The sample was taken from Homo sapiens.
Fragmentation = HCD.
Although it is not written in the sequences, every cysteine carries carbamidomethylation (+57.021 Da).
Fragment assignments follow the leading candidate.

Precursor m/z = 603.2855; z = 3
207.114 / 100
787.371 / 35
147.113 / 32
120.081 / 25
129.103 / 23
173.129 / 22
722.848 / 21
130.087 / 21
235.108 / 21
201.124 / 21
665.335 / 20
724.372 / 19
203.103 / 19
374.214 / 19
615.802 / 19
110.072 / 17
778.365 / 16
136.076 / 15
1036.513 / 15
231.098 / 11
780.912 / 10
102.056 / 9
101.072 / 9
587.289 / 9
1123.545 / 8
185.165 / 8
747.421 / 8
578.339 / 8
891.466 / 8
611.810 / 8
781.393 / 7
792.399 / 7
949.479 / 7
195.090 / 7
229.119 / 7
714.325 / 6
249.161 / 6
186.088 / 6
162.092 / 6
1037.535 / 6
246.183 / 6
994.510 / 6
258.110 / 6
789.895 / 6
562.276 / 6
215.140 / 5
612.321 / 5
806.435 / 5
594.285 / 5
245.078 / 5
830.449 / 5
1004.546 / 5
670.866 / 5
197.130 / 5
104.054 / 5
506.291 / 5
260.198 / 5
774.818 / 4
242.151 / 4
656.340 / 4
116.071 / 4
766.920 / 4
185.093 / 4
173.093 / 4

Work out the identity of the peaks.
102.056 immonium E, 104.054 immonium M, 110.072 immonium H, 120.081 immonium F, 129.103 y1-H2O, 130.087 y1-NH3, 147.113 y1, 195.090 GH internal, 207.114 a2, 235.108 b2, 245.078 ED internal, 260.198 y2, 374.214 y6 2+, 587.289 y10 2+, 615.802 y11 2+, 665.335 y12 2+, 722.848 y13 2+, 747.421 y6, 778.365 y14-H2O 2+, 787.371 y14 2+, 949.479 y8, 1036.513 y9

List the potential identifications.
1) SFEDVGHSSDAREMLK | 99%

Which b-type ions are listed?
b2.

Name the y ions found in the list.
y1, y2, y6, y8, y9, y10, y11, y12, y13 and y14.